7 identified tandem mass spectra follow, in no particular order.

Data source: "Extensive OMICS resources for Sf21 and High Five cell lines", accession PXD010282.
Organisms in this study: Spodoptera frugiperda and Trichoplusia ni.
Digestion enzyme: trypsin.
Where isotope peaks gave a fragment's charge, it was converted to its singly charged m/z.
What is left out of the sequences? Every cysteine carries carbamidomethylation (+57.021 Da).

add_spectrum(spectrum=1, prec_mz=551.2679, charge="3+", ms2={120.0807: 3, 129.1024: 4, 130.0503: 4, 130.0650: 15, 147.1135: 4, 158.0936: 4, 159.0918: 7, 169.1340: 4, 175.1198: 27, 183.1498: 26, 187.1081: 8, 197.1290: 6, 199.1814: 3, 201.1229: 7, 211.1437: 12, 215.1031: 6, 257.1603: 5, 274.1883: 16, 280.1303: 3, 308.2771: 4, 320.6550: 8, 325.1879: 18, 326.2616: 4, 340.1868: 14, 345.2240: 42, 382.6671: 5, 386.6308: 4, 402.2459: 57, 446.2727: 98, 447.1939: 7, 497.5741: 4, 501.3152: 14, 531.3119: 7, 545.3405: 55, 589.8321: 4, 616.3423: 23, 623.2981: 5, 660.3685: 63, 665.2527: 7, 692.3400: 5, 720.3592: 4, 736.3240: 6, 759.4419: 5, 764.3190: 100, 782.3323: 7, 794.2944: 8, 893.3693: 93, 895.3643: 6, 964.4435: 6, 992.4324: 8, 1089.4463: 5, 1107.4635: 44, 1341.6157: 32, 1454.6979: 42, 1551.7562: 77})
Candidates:
1. VPIEWDEVDVTAVR with an aluminium ion in place of three protons (+23.958 Da); the site is not settled (0.90)
Peak assignments:
y1 175.12
y2 274.19
y3 345.22
y4 446.27
y5 545.34
y6 660.37
y7 759.44
b2 197.13
b6 764.32
b7 893.37
b8 992.43
b9 1107.46
y1-NH3 158.09
y2-NH3 257.16
b9-H2O 1089.45
a2 169.13
a6 736.32
a8 964.44
int PI-CO 183.15
int VD-CO 187.11
int VT 201.12
int PI 211.14
int VD 215.10
int PIE(al)WD 665.25
int PIE(al)WDE 794.29
imm W 159.09

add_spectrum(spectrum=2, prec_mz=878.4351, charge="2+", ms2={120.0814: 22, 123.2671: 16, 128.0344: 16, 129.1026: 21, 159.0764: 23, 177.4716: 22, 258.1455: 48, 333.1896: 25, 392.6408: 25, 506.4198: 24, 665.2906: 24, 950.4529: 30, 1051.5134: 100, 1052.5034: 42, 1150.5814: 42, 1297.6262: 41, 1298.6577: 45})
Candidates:
1. TGVAEFVTNEATTTWK at M+1 (0.90)
Peak assignments:
y2 333.19
y8 950.45
y9 1051.51
y10 1150.58
y11 1297.63
b2 159.08
b3 258.15
y1-H2O 129.10
imm F 120.08

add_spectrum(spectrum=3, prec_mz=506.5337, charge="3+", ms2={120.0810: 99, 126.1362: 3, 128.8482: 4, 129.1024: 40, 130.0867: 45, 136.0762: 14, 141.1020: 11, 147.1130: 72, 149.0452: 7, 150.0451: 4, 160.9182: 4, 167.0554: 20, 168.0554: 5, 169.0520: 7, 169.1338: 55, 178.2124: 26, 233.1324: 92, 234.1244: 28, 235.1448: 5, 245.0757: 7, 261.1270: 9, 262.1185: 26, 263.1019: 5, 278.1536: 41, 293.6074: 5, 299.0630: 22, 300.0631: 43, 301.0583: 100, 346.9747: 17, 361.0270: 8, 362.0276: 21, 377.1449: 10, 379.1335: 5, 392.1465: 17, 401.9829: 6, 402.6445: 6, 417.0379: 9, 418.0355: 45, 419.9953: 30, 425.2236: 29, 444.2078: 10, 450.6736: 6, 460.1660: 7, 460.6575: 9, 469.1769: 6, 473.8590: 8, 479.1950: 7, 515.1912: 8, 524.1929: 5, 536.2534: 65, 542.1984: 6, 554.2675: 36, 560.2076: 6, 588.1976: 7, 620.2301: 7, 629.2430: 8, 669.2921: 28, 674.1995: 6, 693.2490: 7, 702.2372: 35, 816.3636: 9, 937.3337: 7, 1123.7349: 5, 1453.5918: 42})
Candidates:
1. M(ox)ISSENFDEFMK, carrying an aluminium ion in place of three protons (+23.958 Da) at an undetermined site (0.90)
Peak assignments:
y1 147.11
y2 278.15
y3 425.22
y4 554.27
y5 669.29
y6 816.36
y8²⁺ 542.20
y10²⁺ 629.24
b2 261.13
b5 588.20
b6 702.24
y1-H2O 129.10
y1-NH3 130.09
y4-H2O 536.25
y10-H2O²⁺ 620.23
b5-CH4SO 524.19
a2 233.13
int NF-CO 234.12
int DE 245.08
int NF 262.12
int FD 263.10
int NFD 377.14
int FDE 392.15
imm F 120.08

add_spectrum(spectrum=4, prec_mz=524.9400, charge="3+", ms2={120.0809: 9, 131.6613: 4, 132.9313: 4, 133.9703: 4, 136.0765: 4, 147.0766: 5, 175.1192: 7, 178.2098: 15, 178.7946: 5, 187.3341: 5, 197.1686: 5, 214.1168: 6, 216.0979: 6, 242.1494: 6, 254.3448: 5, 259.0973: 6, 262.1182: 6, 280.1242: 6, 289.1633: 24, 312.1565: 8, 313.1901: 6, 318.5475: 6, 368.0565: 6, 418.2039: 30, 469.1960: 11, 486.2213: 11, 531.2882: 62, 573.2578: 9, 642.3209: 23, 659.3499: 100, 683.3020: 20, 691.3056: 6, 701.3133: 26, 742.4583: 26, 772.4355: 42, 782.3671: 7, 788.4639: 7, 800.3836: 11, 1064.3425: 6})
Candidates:
1. QDIESQVLQLENR at M+1 (0.99)
Peak assignments:
y1 175.12
y2 289.16
y3 418.20
y4 531.29
y5 659.35
y6 772.44
b4 486.22
b5 573.26
b6 701.31
b7 800.38
y5-NH3 642.32
b4-NH3 469.20
b6-H2O 683.30
b7-H2O 782.37
a2 216.10
int LQ 242.15

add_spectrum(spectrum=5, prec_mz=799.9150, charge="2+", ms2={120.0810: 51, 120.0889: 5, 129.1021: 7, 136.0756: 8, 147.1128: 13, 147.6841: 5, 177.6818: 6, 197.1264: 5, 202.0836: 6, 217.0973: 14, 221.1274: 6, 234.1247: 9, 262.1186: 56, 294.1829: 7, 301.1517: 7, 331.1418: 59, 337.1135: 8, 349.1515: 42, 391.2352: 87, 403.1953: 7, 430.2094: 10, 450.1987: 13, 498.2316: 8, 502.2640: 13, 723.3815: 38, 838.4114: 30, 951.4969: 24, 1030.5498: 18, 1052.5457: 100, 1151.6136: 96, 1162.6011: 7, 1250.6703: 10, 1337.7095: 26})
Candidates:
1. FNSVVTLN(deam)GFQPFK (0.99)
Peak assignments:
y1 147.11
y2 294.18
y3 391.24
y6 723.38
y7 838.41
y8 951.50
y9 1052.55
y10 1151.61
y11 1250.67
y12 1337.71
b2 262.12
b3 349.15
y1-H2O 129.10
y4-NH3 502.26
b3-H2O 331.14
b4-H2O 430.21
a2 234.12
int NS 202.08
int NSV 301.15
imm F 120.08

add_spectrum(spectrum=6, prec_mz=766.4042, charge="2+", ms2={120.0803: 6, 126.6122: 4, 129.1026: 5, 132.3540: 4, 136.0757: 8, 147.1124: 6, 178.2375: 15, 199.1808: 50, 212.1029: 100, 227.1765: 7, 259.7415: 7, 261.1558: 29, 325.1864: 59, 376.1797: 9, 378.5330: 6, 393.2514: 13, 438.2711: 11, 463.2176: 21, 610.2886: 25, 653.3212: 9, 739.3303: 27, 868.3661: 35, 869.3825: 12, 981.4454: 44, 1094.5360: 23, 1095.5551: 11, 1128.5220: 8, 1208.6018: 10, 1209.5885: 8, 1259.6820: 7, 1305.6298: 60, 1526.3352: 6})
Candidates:
1. IIPNIIEEFSN(deam)NK (0.95)
Peak assignments:
y1 147.11
y2 261.16
y3 376.18
y4 463.22
y5 610.29
y6 739.33
y7 868.37
y8 981.45
y9 1094.54
y10 1208.60
y11 1305.63
y11²⁺ 653.32
b2 227.18
b4 438.27
y1-H2O 129.10
a2 199.18
int PN 212.10
int IPN 325.19
imm F 120.08

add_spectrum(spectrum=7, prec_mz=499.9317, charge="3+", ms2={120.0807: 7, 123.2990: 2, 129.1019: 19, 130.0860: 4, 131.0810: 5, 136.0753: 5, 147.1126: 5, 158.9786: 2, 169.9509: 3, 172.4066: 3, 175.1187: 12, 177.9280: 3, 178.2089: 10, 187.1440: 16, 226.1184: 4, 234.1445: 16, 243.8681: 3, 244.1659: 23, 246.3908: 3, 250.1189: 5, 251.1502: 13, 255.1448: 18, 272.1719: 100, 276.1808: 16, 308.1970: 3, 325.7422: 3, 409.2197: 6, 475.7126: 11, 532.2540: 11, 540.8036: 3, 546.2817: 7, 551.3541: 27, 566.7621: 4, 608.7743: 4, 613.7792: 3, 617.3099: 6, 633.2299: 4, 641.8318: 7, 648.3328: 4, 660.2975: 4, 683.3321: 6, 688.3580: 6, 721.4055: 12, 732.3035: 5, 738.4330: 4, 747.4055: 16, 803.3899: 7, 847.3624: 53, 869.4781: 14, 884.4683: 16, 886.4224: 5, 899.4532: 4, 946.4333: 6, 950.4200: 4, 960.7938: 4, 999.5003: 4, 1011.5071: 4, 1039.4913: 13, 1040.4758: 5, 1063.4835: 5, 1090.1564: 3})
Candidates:
1. TLMRDDDVPPLPK at M+1 (0.99)
Peak assignments:
y1 147.11
y2 244.17
y5 551.35
y5²⁺ 276.18
y11²⁺ 641.83
b5 617.31
b7 847.36
b8 946.43
y1-H2O 129.10
y1-NH3 130.09
a2 187.14
int PPL 308.20